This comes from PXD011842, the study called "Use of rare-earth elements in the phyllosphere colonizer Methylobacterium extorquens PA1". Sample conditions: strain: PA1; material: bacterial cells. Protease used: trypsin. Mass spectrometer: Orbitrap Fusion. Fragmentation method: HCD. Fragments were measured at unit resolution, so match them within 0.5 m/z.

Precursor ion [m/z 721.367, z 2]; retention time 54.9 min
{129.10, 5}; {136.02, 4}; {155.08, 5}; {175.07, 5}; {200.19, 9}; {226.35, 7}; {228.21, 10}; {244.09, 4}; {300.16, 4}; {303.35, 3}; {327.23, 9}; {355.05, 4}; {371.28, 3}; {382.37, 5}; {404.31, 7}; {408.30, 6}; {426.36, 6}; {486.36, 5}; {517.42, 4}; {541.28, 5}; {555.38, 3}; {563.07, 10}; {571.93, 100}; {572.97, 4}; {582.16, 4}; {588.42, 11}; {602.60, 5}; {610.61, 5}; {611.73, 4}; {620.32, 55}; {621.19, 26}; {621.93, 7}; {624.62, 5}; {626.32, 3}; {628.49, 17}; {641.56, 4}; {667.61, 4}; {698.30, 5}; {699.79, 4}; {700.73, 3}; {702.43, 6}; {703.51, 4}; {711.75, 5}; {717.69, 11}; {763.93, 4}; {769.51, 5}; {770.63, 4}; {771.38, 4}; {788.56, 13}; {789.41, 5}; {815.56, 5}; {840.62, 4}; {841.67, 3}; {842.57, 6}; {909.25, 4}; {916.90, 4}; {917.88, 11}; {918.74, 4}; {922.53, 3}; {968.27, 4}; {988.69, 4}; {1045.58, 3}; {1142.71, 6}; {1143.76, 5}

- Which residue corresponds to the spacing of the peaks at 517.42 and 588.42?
  Gap 71.00: alanine (A), residue mass 71.04.

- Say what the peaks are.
  303.35	y2 +QR
404.31	y3 +T
517.42	y4 +L
588.42	y5 +A
717.69	y6 +E
788.56	y7 +A
988.69	y9 +AE
1045.58	y10 +G
1142.71	y11 +P
571.93	y11++
628.49	y12++ +L
563.07	y11-H2O++
426.36	a5
789.41	y7 isotope
1143.76	y11 isotope

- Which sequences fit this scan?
  ADLPGAEAEALTQR (99%)

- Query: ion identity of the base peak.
  The identity of the m/z 571.93 peak is y11++: the last 11 residues (PGAEAEALTQR), charge 2+.

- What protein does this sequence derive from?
  Putative GTPase, putative cobalamin biosynthesis protein (CobW homolog) (TK0001_4911, A0A2N9AVY5), residues 170 to 183; number of other genes with the same peptide: 1.